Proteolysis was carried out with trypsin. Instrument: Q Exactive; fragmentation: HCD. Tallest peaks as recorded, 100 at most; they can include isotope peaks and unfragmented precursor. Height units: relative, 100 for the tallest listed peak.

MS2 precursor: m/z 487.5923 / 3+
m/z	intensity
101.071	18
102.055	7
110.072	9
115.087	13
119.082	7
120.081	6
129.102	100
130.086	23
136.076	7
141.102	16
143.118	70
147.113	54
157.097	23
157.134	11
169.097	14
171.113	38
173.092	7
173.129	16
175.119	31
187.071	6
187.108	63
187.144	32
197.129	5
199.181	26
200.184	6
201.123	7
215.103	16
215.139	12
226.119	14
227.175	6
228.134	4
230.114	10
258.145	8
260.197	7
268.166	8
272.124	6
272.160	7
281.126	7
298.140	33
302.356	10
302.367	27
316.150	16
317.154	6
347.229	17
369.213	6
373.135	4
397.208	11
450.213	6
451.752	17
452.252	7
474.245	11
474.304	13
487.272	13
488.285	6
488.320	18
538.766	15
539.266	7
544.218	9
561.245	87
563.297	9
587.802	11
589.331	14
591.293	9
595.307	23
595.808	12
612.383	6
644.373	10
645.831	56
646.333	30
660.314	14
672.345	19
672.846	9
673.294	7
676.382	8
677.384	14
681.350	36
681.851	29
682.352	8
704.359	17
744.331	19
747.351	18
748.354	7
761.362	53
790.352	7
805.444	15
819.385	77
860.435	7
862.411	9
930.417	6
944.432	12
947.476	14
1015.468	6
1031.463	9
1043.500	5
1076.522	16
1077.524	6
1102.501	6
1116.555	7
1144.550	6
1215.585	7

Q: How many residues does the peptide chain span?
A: 13 residues in total.

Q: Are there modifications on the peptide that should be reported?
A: Yes; deamidation on N10.

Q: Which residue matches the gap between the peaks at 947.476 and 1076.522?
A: A difference of 129.046 is observed; it matches glutamate (E), residue mass 129.043.

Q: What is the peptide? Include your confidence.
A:
#1 VATLEAEREN[Deamidated]SIK (0.99)

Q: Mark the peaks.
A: {"102.055": "Imm-E", "129.102": "y1-H2O", "130.086": "y1-NH3", "143.118": "a2", "147.113": "y1", "171.113": "b2", "260.197": "y2", "272.160": "b3", "298.140": "int. N[Deamidated]SI-H2O", "316.150": "int. N[Deamidated]SI", "317.154": "int. N[Deamidated]SI M+1", "347.229": "y3", "397.208": "y10³⁺", "474.245": "y8²⁺", "538.766": "y9²⁺", "539.266": "y9²⁺ M+1", "591.293": "y5", "595.307": "y10²⁺", "595.808": "y10²⁺ M+1", "645.831": "y11²⁺", "646.333": "y11²⁺ M+1", "672.345": "y12-H2O²⁺", "672.846": "y12-H2O²⁺ M+1", "681.350": "y12²⁺", "681.851": "y12²⁺ M+1", "682.352": "y12²⁺ M+2", "947.476": "y8", "1076.522": "y9", "1077.524": "y9 M+1"}